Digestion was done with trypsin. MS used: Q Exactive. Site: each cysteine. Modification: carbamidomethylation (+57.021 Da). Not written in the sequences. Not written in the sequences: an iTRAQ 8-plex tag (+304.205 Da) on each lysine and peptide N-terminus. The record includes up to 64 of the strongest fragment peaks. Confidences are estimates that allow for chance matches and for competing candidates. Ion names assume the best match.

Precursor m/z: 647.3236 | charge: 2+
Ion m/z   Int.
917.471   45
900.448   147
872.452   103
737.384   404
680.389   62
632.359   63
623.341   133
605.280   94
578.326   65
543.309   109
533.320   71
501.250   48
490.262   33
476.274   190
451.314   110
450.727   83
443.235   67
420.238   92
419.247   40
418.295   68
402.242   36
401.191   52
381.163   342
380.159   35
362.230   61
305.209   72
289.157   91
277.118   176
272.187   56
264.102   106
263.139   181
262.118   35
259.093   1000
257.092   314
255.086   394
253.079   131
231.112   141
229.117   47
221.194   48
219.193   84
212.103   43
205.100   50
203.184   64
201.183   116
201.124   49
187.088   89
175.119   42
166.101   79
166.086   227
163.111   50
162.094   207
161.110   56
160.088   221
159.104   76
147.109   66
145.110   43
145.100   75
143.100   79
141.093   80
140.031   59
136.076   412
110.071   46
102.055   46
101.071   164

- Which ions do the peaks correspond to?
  {"immonium E": 102.055, "immonium Y": 136.076, "y1": 166.086, "y2-H2O": 277.118, "whole tag": 305.209, "b1": 362.230, "b2": 476.274, "b3": 623.341, "b4": 737.384, "a5": 872.452, "b5": 900.448}

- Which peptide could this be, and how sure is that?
  GNFNYVEF
Certainty: firm, 99%
Competing matches: none close

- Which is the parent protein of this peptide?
  Myosin regulatory light polypeptide 9 (MYL9, P24844), residues 152 to 159.